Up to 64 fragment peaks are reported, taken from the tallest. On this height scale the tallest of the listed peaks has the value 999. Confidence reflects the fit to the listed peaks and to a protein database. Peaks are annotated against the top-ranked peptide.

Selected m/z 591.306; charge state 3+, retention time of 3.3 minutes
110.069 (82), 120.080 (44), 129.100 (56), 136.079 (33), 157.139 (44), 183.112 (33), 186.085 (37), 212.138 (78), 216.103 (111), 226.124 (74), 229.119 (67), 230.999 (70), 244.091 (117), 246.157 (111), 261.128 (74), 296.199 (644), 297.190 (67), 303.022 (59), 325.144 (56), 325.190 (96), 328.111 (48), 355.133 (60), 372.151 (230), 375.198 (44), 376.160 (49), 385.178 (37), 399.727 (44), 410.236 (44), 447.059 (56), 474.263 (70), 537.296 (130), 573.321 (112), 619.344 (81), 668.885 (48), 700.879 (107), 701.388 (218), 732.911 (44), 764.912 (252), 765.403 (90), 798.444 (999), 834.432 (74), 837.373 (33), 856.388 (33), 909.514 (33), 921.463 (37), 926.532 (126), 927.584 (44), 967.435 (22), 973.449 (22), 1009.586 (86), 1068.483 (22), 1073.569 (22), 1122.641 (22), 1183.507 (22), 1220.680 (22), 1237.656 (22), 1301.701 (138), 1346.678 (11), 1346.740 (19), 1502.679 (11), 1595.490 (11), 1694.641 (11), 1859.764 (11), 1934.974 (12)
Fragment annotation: y2 +AR 246.16 | y3 +E 375.20 | y4 +V 474.26 | y7 +GAV 701.39 | y8 +P 798.44 | y8^2 399.73 | y9 +K 926.53 | y10 +M[Oxidation] 1073.57 | y10^2 537.30 | y12 +DI 1301.70 | y13^2 +V 700.88 | y14^2 +Q 764.91 | b2 +NE 244.09 | b3 +Q 372.15 | y9-NH3 909.51 | y13-CH4SO^2 668.89 | y14-CH4SO^2 732.91 | int(DI) 229.12 | int(IM[Oxidation]) 261.13
Suggested sequence: NEQVDIM[Oxidation]KPGAVVEAR (near certain)
Modified residues: oxidation on M7
Molecular formula: C74H126N22O26S
Monoisotopic mass: 1770.8934 Da
Bonds covered: 10 of 15
Observed mass: 1770.896 Da

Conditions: Recorded for this sample: organism: Hordeum vulgare; strain: Golden Promise; material: embryo; extract: phosphopeptide enrichment (HAMMOC, titania). The peptides result from digestion with trypsin. The mass spectrometer was TripleTOF 5600.